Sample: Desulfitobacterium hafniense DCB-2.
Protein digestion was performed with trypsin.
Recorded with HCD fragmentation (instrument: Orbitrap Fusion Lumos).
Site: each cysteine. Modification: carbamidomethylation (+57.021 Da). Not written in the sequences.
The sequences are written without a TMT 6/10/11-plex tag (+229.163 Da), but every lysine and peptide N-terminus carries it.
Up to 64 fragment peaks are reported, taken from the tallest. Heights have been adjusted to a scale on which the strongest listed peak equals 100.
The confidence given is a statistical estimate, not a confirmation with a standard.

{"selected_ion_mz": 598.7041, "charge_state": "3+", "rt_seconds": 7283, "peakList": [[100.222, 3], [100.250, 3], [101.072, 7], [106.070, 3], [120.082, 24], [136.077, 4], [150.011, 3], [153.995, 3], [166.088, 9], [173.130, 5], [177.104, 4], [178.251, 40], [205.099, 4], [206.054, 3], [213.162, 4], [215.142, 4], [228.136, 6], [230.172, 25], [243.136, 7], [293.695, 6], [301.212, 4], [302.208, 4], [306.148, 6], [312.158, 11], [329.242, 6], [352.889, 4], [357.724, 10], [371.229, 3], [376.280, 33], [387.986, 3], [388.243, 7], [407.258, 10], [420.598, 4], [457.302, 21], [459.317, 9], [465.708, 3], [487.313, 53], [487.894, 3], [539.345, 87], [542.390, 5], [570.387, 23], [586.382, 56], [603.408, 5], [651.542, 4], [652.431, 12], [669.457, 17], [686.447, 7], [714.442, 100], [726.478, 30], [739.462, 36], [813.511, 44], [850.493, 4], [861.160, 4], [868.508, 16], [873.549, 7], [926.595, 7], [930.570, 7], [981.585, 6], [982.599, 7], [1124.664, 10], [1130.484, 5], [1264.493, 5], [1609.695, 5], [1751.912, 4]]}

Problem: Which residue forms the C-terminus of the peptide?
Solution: That is lysine (K).

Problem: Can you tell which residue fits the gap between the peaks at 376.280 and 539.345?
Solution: The difference is 163.065, which corresponds to tyrosine (Y), residue mass 163.063.

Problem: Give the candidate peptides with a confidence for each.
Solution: ASVVQVLESIYK
Conf.: 99%
Runners-up: none

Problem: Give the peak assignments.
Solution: y1 at 376.280, y2 at 539.345, y3 at 652.431, y4 at 739.462, y5 at 868.508, y6 at 981.585, b1 at 301.212, b2 at 388.243, b3 at 487.313, b4 at 586.382, b5 at 714.442, b6 at 813.511, b7 at 926.595, y5-H2O at 850.493, b9-H2O at 1124.664, a3 at 459.317, a5 at 686.447, internal VL at 213.162, internal LE-CO at 215.142, internal VQ at 228.136, internal LE at 243.136, imm. Q at 101.072, imm. Y at 136.077, intact tag at 230.172

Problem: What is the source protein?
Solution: Basic membrane lipoprotein (Dhaf_2259, B8FSS9), residues 290 to 301.

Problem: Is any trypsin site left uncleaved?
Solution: Missed sites: 0.

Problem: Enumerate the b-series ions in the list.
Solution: b1, b2, b3, b4, b5, b6 and b7.